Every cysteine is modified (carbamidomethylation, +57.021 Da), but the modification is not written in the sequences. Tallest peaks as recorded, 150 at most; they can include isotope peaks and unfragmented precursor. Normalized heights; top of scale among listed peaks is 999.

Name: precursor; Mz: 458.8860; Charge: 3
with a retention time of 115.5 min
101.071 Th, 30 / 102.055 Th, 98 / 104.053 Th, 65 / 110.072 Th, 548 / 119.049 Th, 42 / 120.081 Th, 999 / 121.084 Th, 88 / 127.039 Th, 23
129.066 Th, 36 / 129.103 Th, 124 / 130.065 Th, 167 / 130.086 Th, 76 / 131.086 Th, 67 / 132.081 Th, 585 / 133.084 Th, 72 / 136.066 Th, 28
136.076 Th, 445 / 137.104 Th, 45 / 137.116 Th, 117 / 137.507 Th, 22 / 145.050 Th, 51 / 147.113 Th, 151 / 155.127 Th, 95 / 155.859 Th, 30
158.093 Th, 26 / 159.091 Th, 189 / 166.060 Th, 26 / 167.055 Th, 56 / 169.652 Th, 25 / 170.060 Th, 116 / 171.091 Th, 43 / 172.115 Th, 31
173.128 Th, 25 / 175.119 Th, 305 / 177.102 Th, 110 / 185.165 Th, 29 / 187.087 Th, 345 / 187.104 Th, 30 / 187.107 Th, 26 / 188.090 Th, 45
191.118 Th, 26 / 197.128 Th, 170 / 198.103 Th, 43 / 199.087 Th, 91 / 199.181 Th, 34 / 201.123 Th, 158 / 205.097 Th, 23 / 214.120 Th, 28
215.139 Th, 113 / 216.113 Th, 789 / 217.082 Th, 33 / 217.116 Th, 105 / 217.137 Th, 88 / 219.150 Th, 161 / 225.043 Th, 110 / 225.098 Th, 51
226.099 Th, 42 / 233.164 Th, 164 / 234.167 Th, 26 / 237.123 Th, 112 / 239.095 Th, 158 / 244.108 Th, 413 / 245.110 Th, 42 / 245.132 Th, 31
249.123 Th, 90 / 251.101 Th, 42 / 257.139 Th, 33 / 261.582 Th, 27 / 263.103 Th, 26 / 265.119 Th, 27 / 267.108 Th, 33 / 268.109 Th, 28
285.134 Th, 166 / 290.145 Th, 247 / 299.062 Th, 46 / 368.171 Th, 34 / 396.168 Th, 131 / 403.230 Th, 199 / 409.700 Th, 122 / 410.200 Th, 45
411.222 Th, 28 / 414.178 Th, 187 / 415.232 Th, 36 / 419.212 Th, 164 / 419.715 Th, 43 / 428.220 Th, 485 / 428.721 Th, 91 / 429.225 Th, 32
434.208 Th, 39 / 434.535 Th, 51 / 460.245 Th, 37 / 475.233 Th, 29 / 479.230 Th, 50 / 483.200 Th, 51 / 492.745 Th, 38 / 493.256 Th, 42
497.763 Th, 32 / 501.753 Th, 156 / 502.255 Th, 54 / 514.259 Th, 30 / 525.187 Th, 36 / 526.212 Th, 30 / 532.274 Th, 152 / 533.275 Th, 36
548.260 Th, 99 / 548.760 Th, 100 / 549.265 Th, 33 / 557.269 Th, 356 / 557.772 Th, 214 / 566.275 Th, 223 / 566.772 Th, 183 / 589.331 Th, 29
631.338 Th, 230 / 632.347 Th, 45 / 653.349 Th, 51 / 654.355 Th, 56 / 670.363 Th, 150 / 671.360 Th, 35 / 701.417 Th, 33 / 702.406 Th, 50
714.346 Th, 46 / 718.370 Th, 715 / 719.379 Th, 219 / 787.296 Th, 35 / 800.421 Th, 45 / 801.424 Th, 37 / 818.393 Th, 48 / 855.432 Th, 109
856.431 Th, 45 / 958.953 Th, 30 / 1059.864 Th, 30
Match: GWEFHSVELN[Deamidated]R, probability 99%
Modified residues: deamidation on N10
Molecular formula: C62H87N17O19
Theoretical neutral mass: 1373.6364 Da
Cleavages seen: 9 of 10
Residues the ladder does not order: G1-W2
Marked peaks: 102.06 -> imm E; 110.07 -> imm H; 120.08 -> imm F; 121.08 -> imm F 13C; 158.09 -> y1-NH3; 159.09 -> imm W; 175.12 -> y1; 187.11 -> int(SV); 216.11 -> a2; 217.12 -> a2 13C; 225.10 -> int(HS); 226.10 -> b2-H2O; 244.11 -> b2; 245.11 -> b2 13C; 257.14 -> int(FH-CO); 285.13 -> int(FH); 290.15 -> y2; 396.17 -> int(EFH-H2O); 403.23 -> y3; 414.18 -> int(EFH); 419.21 -> y7-H2O 2+; 419.72 -> y7-H2O 2+ 13C; 428.22 -> y7 2+; 428.72 -> y7 2+ 13C; 429.23 -> y7 2+ 13C2; 492.75 -> y8-H2O 2+; 501.75 -> y8 2+; 502.26 -> y8 2+ 13C; 514.26 -> y4-H2O; 532.27 -> y4; 533.28 -> y4 13C; 557.27 -> y9-H2O 2+; 557.77 -> y9-H2O 2+ 13C; 566.28 -> y9 2+; 566.77 -> y9 2+ 13C; 631.34 -> y5; 632.35 -> y5 13C; 718.37 -> y6; 719.38 -> y6 13C; 855.43 -> y7; 856.43 -> y7 13C

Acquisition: Material from Homo sapiens was analysed. Recorded for this sample: material: prostate tissue, FFPE radical prostatectomy; extract: whole cell protein extract, FASP digest; method: super-SILAC spike-in, SAX fractionation, Q Exactive. Cleaved with trypsin. The spectra were recorded with HCD fragmentation.